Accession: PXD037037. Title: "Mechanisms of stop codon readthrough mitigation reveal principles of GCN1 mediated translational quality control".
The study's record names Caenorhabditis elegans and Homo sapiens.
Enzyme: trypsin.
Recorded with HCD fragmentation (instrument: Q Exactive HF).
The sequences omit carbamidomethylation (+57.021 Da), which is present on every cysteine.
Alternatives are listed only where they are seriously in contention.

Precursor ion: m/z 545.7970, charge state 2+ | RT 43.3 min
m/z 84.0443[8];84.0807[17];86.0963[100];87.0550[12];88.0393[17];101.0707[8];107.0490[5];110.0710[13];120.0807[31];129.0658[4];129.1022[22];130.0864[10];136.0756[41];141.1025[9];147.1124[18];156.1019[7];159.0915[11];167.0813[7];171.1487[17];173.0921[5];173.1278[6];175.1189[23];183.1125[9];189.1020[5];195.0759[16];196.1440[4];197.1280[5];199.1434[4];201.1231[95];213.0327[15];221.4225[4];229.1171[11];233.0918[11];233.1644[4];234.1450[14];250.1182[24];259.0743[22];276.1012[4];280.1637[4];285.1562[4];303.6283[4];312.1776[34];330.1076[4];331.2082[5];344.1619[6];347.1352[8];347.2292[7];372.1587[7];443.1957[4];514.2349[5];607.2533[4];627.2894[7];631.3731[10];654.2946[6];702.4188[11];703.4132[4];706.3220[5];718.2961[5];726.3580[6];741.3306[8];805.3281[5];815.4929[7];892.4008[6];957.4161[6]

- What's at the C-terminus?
  Residue: lysine (K).

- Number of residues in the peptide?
  Residue count: 10.

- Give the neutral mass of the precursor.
  (m/z − 1.00728) × 2 = 1089.579 Da.

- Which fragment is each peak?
  - 147.11: y_1
- 234.15: y_2
- 347.23: y_3
- 631.37: y_6
- 702.42: y_7
- 815.49: y_8
- 276.10: b_2
- 129.10: y_1-H2O
- 130.09: y_1-NH3
- 259.07: b_2-NH3
- 372.16: b_3-NH3
- 443.20: b_4-NH3
- 514.23: b_5-NH3
- 627.29: b_6-H2O
- 726.36: b_7-H2O
- 101.07: a_1
- 285.16: int(ANV)
- 84.04: Q-NH3 immonium
- 84.08: K-NH3 immonium
- 86.10: L/I immonium
- 87.06: N immonium

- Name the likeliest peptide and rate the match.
  QM[Oxidation]IAANVLSK (99%)

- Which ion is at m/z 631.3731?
  The peak at m/z 631.3731 is assigned to y_6, which represents the last 6 residues (ANVLSK), charge 1+.